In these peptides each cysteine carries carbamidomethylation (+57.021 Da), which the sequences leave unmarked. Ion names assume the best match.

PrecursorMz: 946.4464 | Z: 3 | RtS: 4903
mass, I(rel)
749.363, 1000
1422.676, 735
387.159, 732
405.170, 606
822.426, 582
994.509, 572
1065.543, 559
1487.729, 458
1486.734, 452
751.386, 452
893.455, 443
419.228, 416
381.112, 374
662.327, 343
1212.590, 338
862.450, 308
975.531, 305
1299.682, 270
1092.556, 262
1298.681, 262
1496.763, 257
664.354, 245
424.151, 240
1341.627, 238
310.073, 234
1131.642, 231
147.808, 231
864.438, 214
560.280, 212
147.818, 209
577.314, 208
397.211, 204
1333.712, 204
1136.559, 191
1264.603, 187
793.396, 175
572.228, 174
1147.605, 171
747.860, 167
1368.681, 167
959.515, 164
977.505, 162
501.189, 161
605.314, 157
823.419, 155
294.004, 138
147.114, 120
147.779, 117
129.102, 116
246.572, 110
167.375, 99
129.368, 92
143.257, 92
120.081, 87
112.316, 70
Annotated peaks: {"120.081": "imm. F", "129.102": "y1-H2O", "147.114": "y1", "577.314": "y5", "664.354": "y6", "751.386": "y7", "793.396": "b6", "822.426": "y8", "864.438": "b7", "893.455": "y9", "959.515": "b8-H2O", "977.505": "b8", "994.509": "y10", "1065.543": "y11", "1092.556": "b9", "1212.590": "y12", "1341.627": "y13", "1368.681": "b11"}
Suggested sequence: EKLCYVALDFEQEM[Oxidation]ATAASSSSLE[Methyl]K
Chance of being right: 85%
Modified residues: oxidation on M14 and methylation on E24
Formula: C121H193N29O45S2
Monoisotopic mass: 2836.3147 Da
Share of listed intensity explained: 33%
Cleavages seen: 15 of 24
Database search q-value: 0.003
Precursor neutral mass: 2836.317 Da
Order not shown by the fragments: E1-V6, F10-E11, S21-E24

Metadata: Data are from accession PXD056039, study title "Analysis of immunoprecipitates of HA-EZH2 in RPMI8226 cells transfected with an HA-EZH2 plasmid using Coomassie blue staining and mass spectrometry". Species: Homo sapiens. Peptides were produced with trypsin as the protease. Instrument: LTQ Orbitrap (fragmentation by HCD).